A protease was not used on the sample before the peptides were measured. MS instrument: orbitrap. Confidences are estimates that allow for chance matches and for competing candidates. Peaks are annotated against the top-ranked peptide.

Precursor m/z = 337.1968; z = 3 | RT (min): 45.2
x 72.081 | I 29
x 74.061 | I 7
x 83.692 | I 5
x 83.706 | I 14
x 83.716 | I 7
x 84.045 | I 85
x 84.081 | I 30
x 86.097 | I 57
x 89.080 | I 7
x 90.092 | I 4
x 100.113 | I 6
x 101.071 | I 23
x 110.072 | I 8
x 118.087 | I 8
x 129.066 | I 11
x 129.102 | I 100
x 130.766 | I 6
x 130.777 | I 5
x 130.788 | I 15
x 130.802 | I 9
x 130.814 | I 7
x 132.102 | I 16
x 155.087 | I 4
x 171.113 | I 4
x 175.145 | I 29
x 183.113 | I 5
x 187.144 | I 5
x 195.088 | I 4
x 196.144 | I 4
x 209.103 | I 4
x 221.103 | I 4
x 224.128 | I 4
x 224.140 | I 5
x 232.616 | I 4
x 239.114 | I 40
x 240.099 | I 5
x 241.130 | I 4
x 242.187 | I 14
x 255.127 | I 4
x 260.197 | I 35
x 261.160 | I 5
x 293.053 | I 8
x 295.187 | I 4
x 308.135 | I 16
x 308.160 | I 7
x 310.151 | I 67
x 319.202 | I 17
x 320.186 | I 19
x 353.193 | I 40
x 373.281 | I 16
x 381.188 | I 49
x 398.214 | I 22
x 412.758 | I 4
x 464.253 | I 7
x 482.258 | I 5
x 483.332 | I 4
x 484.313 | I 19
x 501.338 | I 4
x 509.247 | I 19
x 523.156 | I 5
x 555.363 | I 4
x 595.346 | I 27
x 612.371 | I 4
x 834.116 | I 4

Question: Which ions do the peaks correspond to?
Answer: [(132.102, "y1 +L"), (260.197, "y2 +K"), (373.281, "y3 +L"), (187.144, "y3 2+"), (501.338, "y4 +Q"), (239.114, "b2 +TH"), (310.151, "b3 +A"), (381.188, "b4 +A"), (509.247, "b5 +Q"), (255.127, "b5 2+"), (242.187, "y2-H2O"), (483.332, "y4-H2O"), (484.313, "y4-NH3"), (612.371, "y5-NH3"), (221.103, "b2-H2O"), (74.061, "a1"), (353.193, "a4"), (84.045, "imm(Q-NH3)"), (84.081, "imm(K-NH3)"), (86.097, "imm(L/I)"), (101.071, "imm(Q)"), (110.072, "imm(H)")]

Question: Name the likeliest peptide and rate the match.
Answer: THAAQQLKL [very strong]

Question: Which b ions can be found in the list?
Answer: b2, b3, b4 and b5.

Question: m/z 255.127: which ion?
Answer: The ion observed at m/z 255.127 is b5 2+. It represents the first 5 residues (THAAQ), charge 2+.

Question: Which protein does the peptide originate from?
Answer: Integrator complex subunit 14 (INTS14, Q96SY0), residues 480 to 488.